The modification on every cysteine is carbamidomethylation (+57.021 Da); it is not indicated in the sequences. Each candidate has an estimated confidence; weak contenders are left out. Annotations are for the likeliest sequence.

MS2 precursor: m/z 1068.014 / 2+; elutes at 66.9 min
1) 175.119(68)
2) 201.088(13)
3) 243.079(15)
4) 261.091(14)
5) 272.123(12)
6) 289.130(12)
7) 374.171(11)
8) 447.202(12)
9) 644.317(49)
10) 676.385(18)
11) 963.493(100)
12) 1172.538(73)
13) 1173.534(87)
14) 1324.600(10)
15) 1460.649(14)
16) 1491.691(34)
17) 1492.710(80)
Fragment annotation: 175.119 -> y(1) | 243.079 -> b(2)-H2O | 261.091 -> b(2) | 289.130 -> y(2)-NH3 | 374.171 -> b(3) | 447.202 -> y(4)-NH3 | 644.317 -> b(5) | 676.385 -> y(6) | 963.493 -> y(9) | 1172.538 -> b(11) | 1173.534 -> b(11) 13C
Best hit: (ac)-SMLNRPASGTDTGEIVASMR - 0.90
Modified residues: acetylation on the N-terminus | Formula: C86H147N27O32S2 | Cleavages seen: 6 of 19 | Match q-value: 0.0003 | Residues the ladder does not order: S1-M2, N4-R5, P6-D11, T12-E14, I15-M19

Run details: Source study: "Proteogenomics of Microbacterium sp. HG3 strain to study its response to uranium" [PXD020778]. Derived from Microbacterium sp. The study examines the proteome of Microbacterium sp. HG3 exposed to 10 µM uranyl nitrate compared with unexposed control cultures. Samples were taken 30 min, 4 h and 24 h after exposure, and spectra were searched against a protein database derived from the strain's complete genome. Sample conditions: strain: HG3. Protein cleavage by trypsin. Spectra were acquired on Q Exactive HF.